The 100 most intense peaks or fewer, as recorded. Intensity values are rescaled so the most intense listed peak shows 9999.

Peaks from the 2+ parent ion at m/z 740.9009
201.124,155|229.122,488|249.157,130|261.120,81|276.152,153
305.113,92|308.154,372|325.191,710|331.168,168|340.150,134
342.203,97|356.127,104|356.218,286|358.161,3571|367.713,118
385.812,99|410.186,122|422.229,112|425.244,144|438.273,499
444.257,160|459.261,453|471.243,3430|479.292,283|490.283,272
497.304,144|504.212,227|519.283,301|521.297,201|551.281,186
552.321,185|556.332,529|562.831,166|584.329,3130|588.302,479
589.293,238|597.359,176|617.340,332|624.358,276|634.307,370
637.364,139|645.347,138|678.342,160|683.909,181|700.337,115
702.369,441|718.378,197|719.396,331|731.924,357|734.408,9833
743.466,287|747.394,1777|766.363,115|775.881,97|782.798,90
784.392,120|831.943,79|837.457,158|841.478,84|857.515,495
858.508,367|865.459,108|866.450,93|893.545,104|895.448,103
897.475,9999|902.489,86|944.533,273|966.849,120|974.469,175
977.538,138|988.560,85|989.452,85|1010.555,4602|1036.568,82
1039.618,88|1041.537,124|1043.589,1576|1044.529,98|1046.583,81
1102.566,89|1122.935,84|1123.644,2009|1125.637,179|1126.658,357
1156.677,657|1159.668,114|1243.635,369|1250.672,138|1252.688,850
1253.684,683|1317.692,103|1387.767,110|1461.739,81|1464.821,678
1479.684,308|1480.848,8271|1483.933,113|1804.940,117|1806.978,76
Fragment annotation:
| m/z | ion |
|---|---|
| 276.152 | y2 |
| 490.283 | y3 |
| 637.364 | y4 |
| 734.408 | y5 |
| 367.713 | y5^2 |
| 897.475 | y6 |
| 1010.555 | y7 |
| 1123.644 | y8 |
| 1252.688 | y9 |
| 229.122 | b2 |
| 358.161 | b3 |
| 471.243 | b4 |
| 584.329 | b5 |
| 747.394 | b6 |
| 340.150 | b3-H2O |
| 201.124 | a2 |
| 556.332 | a5 |
| 719.396 | a6 |
| 356.218 | internal LEL |
| 459.261 | internal PFK[hydroxyisobutyryl] |
| 519.283 | internal ELLY |
| 588.302 | internal PFK[hydroxyisobutyryl]E |
| 1253.684 | y9 iso1 |
Suggested sequence: DLELLYPFK[hydroxyisobutyryl]EK
Confidence: very likely, 85%
Also possible: DLELLYPFKEK[hydroxyisobutyryl] - long shot, 5%
The fragments leave the site open.
Calculated monoisotopic mass: 1479.7861 Da
Intensity explained: 64%
Cleavages seen: 8 of 10
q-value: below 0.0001
Species: Mus musculus
Order not fixed by the main ion series: D1-L2, E10-K11

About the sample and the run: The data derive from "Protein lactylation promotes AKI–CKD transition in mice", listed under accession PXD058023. The biological material was derived from Mus musculus. Conditions of this sample: material: kidney. Digestion was done with trypsin. The spectra were recorded on timsTOF Pro. The peak lists were processed by MaxQuant, which moves fragments of known charge to their 1+ m/z.